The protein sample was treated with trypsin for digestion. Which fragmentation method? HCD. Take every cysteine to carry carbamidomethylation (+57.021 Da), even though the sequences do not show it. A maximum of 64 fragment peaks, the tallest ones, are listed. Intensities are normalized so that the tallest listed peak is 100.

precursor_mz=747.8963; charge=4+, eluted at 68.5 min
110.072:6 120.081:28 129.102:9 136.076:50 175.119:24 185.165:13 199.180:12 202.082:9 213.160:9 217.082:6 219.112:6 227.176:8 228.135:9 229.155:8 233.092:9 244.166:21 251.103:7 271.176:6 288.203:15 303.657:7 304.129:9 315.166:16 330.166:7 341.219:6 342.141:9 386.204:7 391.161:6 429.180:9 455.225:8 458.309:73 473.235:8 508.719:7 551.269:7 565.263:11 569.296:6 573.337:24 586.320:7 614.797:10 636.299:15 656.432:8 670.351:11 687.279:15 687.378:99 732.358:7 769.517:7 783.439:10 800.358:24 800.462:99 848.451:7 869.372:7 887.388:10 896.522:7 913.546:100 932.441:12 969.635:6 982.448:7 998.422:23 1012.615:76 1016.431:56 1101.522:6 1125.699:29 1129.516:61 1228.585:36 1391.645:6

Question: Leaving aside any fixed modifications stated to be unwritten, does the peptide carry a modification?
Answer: No reportable modification.

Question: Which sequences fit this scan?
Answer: FADSHELSELVYSASNLLVLLNDGILR
How sure: 99%

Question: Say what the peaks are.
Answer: 110.072 is immonium H | 120.081 is immonium F | 136.076 is immonium Y | 175.119 is y1 | 185.165 is internal-LV-CO | 199.180 is internal-LL-CO | 202.082 is internal-SN | 213.160 is internal-LV | 217.082 is internal-SE | 219.112 is b2 | 227.176 is internal-LL | 228.135 is internal-NL | 233.092 is internal-YS-H2O | 251.103 is internal-YS | 271.176 is y2-NH3 | 288.203 is y2 | 315.166 is internal-SNL | 330.166 is internal-ELS | 341.219 is internal-NLL | 386.204 is internal-ASNL | 458.309 is y4 | 508.719 is b9²⁺ | 565.263 is b10²⁺ | 573.337 is y5 | 614.797 is b11²⁺ | 670.351 is y6-NH3 | 687.279 is b6 | 687.378 is y6 | 783.439 is y7-NH3 | 800.358 is b7 | 800.462 is y7 | 869.372 is b8-H2O | 887.388 is b8 | 896.522 is y8-NH3 | 913.546 is y8 | 932.441 is b17²⁺ | 998.422 is b9-H2O | 1012.615 is y9 | 1016.431 is b9 | 1101.522 is a10 | 1125.699 is y10 | 1129.516 is b10 | 1228.585 is b11 | 1391.645 is b12

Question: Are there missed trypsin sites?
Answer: No missed cleavages.

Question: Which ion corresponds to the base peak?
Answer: The ion y8 gives the peak at m/z 913.546; it corresponds to the last 8 residues (LLNDGILR), charge 1+.